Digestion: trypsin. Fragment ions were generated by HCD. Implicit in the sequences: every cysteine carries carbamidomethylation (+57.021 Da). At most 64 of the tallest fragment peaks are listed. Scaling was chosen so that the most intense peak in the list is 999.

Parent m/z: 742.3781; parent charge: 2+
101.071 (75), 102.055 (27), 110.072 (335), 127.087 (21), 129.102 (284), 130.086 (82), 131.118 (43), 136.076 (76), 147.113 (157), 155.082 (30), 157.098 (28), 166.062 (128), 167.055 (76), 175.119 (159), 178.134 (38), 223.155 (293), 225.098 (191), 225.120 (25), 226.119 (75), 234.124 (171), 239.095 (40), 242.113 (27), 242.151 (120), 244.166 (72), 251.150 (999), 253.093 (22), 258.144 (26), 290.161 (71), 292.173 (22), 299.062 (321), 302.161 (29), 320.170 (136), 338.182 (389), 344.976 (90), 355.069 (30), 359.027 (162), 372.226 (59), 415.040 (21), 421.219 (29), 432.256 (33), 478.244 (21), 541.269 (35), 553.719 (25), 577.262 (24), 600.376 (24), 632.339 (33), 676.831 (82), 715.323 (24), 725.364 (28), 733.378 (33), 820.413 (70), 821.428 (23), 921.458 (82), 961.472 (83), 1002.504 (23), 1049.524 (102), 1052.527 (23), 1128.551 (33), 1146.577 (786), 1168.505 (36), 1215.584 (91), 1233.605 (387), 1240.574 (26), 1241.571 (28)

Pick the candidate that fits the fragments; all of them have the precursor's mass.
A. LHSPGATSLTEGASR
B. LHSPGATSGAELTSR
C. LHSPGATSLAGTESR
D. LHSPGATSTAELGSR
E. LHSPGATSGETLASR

Answer: D (LHSPGATSTAELGSR).

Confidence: 0.99
Explained peaks: {"102.055": "immonium E", "110.072": "immonium H", "127.087": "int PG-CO", "155.082": "int PG", "175.119": "y1+", "223.155": "a2+", "225.098": "int HS", "226.119": "int PGA", "242.113": "int SPG", "251.150": "b2+", "258.144": "int LGS", "320.170": "b3-H2O+", "338.182": "b3+", "432.256": "y4+", "632.339": "y6+", "676.831": "y14-H2O++", "733.378": "y7+", "820.413": "y8+", "921.458": "y9+", "1049.524": "y11+", "1128.551": "y12-H2O+", "1146.577": "y12+", "1215.584": "y13-H2O+", "1233.605": "y13+"}